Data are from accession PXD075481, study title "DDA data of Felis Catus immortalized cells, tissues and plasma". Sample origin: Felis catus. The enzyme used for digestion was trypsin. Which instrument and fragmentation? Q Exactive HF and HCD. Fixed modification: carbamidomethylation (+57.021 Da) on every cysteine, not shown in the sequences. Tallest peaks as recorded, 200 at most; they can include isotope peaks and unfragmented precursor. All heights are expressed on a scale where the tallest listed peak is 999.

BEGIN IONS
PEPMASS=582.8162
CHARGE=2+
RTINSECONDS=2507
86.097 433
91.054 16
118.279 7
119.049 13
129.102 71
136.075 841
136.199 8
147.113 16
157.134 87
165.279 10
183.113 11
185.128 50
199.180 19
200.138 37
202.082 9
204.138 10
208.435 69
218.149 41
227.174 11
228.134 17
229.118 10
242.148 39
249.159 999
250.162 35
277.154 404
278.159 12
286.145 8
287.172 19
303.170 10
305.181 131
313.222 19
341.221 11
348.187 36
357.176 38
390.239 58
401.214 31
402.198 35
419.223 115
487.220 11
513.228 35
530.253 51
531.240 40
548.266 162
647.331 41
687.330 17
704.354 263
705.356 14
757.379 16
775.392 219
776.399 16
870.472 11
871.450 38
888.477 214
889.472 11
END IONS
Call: YLLQDDAKAK
How sure: near certain, 99%
Elemental formula: C52H85N13O17
Monoisotopic mass: 1163.6186 Da
Share of listed intensity explained: 73%
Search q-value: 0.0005
Source protein: Ig-like domain-containing protein (TREML2, A0ABI7Y9A6)
Taxon: Felis catus
Observed mass: 1163.618 Da
Residues whose order the peaks leave open: Y1-L2, D5-K8
Peaks accounted for:
immonium L/I: 86.097
y1-H2O: 129.102
immonium Y: 136.075
y1: 147.113
internal LL-CO: 199.180
y2-H2O: 200.138
y2: 218.149
internal LL: 227.174
internal LQ: 242.148
a2: 249.159
a2 iso1: 250.162
b2: 277.154
b2 iso1: 278.159
internal LQD: 357.176
b3: 390.239
y6: 647.331
y7-H2O: 757.379
y7: 775.392
y7 iso1: 776.399
y8-H2O: 870.472
y8-NH3: 871.450
y8: 888.477
y8 iso1: 889.472